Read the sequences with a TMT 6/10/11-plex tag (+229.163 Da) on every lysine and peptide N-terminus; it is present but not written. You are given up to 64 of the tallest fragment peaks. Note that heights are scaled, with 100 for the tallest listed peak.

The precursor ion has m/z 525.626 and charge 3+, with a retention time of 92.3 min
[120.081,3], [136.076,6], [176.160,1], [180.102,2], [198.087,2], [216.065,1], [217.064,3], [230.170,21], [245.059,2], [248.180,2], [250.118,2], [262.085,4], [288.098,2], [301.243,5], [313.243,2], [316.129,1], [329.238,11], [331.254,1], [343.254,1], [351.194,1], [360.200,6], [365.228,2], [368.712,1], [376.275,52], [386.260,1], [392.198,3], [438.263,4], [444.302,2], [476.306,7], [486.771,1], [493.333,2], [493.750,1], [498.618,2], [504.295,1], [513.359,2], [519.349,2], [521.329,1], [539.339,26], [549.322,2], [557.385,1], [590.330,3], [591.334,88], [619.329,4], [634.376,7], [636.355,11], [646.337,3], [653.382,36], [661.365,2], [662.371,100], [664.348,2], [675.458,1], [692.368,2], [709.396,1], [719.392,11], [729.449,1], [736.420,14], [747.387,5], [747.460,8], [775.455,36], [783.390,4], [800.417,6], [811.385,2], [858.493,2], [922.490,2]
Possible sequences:
- VFDAIM[Oxidation]NYK (prob. 0.99)
PTMs: oxidation on M6
Formula: C67[13C]8H117N13[15N]2O19S
Monoisotopic mass: 1573.8580 Da
Share of listed intensity explained: 83%
Cleavages seen: 8 of 8
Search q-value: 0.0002
Protein's organism: Drosophila melanogaster
Precursor neutral mass: 1573.856 Da
Residues the ladder does not order: none
Peak annotations: {"b4": 662.371, "b3": 591.334, "y1": 376.275, "y3": 653.382, "b5": 775.455, "y2": 539.339, "cleaved tag": 230.170, "y4-CH4SO": 736.420, "b1": 329.238, "y3-NH3": 636.355, "a5": 747.460, "a4": 634.376, "b2": 476.306, "imm Y": 136.076, "y4": 800.417, "a1": 301.243, "int(M[Oxidation]N)": 262.085, "y4-NH3": 783.390, "imm F": 120.081, "y4-NH3++": 392.198, "b6": 922.490, "b6-CH4SO": 858.493, "precursor-CH4SO+++": 504.295, "y2-H2O": 521.329}

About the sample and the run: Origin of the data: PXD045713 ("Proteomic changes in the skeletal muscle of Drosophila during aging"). The specimen is from Drosophila melanogaster. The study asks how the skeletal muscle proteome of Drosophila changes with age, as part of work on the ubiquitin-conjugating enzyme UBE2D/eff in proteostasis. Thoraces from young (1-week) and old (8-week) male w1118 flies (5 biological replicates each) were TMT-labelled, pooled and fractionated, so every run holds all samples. Conditions of this sample: run type: fraction series; strain: w1118; material: thorax (skeletal muscle), male; mixed conditions: age 1 week and 8 weeks; fraction: 12. Digestion was done with trypsin. Spectra were recorded on Orbitrap Fusion using HCD fragmentation.